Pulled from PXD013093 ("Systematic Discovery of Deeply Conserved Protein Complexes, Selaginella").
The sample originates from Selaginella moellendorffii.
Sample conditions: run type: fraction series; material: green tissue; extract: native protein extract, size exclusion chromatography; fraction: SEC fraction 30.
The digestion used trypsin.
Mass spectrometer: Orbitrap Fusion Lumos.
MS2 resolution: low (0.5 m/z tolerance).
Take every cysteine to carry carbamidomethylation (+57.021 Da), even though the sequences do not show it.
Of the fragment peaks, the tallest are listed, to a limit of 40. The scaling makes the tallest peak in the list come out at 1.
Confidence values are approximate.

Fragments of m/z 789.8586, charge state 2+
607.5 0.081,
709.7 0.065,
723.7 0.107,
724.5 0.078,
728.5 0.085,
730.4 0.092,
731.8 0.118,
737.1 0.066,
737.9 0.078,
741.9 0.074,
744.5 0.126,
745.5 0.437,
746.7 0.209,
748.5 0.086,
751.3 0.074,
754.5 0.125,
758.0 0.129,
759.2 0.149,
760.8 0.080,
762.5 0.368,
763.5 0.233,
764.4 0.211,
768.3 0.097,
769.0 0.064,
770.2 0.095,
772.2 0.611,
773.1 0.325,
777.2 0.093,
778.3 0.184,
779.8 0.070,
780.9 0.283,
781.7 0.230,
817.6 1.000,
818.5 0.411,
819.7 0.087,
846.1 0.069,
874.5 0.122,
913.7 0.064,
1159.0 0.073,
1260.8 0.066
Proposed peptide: DM(ox)SANNIPISSEER
Conf.: 0.60
Other contenders: none of these - 0.40
Neutral mass: 1577.703 Da
Matched peaks:
mz,ion
607.5,y5
817.6,y7
762.5,b7
780.9,p-H2O^2+
763.5,b7 isotope
818.5,y7 isotope